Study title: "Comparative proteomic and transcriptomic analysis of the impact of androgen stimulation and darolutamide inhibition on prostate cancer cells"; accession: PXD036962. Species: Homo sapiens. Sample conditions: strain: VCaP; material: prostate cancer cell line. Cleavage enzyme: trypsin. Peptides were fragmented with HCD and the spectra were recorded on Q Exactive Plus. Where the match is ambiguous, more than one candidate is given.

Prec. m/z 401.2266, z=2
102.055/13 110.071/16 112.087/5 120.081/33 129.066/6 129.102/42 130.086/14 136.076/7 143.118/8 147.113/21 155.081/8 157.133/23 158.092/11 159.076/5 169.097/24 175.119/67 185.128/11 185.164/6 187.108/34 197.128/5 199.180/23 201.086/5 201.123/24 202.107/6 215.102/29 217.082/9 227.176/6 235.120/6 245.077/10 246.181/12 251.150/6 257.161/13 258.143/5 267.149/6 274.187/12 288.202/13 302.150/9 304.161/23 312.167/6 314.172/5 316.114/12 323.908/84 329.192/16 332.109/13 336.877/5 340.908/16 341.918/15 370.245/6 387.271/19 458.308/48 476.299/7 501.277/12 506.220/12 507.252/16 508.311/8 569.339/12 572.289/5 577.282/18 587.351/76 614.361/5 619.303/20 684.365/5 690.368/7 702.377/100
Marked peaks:
E immonium: 102.055
R-NH3 immonium: 112.087
y1-NH3: 158.092
y1: 175.119
a2: 187.108
b2: 215.102
y2-NH3: 257.161
y2: 274.187
internal EAL: 314.172
internal DEA: 316.114
y3-NH3: 370.245
y3: 387.271
y4: 458.308
y5-H2O: 569.339
y5: 587.351
y6-H2O: 684.365
y6: 702.377
Putative peptide: VDEALVR - 0.99
PTMs: none | Molecular formula: C34H60N10O12 | Theoretical neutral mass: 800.4392 Da | Mass error: -0.7 ppm | Matched intensity: 41% | Precursor neutral mass: 800.439 Da